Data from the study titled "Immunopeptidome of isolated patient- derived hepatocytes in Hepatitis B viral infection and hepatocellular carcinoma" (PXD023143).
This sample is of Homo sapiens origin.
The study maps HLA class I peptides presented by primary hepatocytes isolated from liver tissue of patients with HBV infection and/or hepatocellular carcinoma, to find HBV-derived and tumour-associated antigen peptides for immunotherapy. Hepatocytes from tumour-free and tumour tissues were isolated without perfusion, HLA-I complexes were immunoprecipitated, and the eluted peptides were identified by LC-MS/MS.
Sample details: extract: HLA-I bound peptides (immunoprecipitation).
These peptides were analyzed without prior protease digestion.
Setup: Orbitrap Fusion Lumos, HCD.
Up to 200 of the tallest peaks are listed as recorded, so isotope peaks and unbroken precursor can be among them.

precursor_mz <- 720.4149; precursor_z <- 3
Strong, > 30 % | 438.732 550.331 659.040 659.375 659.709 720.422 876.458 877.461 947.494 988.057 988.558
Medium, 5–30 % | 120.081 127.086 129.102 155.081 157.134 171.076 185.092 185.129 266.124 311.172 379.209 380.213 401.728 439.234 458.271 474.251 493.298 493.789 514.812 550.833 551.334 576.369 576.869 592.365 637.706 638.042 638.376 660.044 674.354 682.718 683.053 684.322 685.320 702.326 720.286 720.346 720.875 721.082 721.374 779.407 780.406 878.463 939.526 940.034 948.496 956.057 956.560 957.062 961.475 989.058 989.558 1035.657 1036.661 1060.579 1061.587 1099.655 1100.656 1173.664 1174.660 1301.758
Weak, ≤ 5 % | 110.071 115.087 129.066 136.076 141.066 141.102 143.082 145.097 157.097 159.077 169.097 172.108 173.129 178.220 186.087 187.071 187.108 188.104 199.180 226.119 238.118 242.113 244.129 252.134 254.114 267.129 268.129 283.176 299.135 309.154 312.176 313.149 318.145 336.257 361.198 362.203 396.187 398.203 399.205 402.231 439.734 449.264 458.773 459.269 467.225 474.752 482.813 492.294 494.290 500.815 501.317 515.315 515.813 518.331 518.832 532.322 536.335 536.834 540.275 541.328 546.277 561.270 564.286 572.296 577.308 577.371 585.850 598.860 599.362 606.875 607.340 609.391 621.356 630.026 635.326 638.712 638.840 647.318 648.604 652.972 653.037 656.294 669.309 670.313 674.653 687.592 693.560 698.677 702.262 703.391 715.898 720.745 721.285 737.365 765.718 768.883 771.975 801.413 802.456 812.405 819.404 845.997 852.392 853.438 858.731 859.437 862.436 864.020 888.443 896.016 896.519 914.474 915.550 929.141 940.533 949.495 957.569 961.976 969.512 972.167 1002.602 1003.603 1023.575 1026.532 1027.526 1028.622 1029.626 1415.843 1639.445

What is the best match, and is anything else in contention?
LAPSTM[+15.9949]KIKIIAPPERKYS, 99%

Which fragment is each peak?
779.407 -> y6 | 876.458 -> y7 | 438.732 -> y7++ | 947.494 -> y8 | 474.251 -> y8++ | 1060.579 -> y9 | 1173.664 -> y10 | 1301.758 -> y11 | 771.975 -> y13++ | 896.016 -> y15++ | 939.526 -> y16++ | 988.057 -> y17++ | 659.040 -> y17+++ | 1023.575 -> y18++ | 682.718 -> y18+++ | 185.129 -> b2 | 493.789 -> b9++ | 1099.655 -> b10 | 550.331 -> b10++ | 606.875 -> b11++ | 859.437 -> y7-NH3 | 864.020 -> y15-CH4SO++ | 956.057 -> y17-CH4SO++ | 1035.657 -> b10-CH4SO | 541.328 -> b10-H2O++ | 157.134 -> a2 | 141.102 -> internal-AP-CO | 157.097 -> internal-PS-CO | 169.097 -> internal-AP | 185.092 -> internal-PS | 561.270 -> internal-PSTM[+15.9949]K | 577.308 -> internal-ERKY | 674.354 -> internal-PSTM[+15.9949]KI | 136.076 -> imm(Y) | 439.234 -> y7++ iso1 | 439.734 -> y7++ iso2 | 474.752 -> y8++ iso1 | 494.290 -> b9++ iso1 | 550.833 -> b10++ iso1 | 551.334 -> b10++ iso2 | 659.375 -> y17+++ iso1 | 659.709 -> y17+++ iso2 | 660.044 -> y17+++ iso3 | 683.053 -> y18+++ iso1 | 780.406 -> y6 iso1 | 877.461 -> y7 iso1 | 878.463 -> y7 iso2 | 896.519 -> y15++ iso1 | 940.034 -> y16++ iso1 | 940.533 -> y16++ iso2 | 948.496 -> y8 iso1 | 949.495 -> y8 iso2 | 956.560 -> y17-CH4SO++ iso1 | 957.062 -> y17-CH4SO++ iso2 | 957.569 -> y17-CH4SO++ iso3 | 988.558 -> y17++ iso1 | 989.058 -> y17++ iso2 | 989.558 -> y17++ iso3 | 1036.661 -> b10-CH4SO iso1 | 1061.587 -> y9 iso1 | 1100.656 -> b10 iso1 | 1174.660 -> y10 iso1